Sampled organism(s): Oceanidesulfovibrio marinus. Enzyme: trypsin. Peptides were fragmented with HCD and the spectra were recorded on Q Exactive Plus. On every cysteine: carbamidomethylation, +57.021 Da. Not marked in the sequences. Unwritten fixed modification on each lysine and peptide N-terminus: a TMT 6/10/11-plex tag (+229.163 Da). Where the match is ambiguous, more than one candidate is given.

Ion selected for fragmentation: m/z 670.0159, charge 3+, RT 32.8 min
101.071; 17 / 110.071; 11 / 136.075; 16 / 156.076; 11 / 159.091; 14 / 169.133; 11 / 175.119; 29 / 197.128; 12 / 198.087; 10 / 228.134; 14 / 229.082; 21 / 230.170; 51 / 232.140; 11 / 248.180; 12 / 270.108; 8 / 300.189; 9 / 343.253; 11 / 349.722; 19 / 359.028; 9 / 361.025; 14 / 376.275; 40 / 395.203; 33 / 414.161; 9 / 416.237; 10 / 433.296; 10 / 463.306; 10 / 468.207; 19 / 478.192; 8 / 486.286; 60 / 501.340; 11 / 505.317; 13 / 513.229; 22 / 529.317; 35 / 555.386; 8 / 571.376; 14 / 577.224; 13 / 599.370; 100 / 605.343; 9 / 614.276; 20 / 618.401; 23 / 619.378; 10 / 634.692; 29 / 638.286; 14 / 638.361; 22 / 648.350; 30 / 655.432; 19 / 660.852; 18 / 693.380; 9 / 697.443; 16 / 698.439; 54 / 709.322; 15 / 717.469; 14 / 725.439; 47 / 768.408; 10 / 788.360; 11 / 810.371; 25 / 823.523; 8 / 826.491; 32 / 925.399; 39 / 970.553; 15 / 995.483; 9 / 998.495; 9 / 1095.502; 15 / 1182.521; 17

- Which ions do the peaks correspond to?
  - 175.119: y1
- 232.140: y2
- 395.203: y3
- 638.286: y5
- 709.322: y6
- 810.371: y7
- 925.399: y8
- 1095.502: y10
- 486.286: b3
- 599.370: b4
- 698.439: b5
- 826.491: b6
- 970.553: b8
- 571.376: a4
- 478.192: int. AQDY
- 101.071: imm(Q)
- 136.075: imm(Y)
- 230.170: intact tag

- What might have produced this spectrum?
  AGQIVQSGIDTAQDYGR (prob. 99%)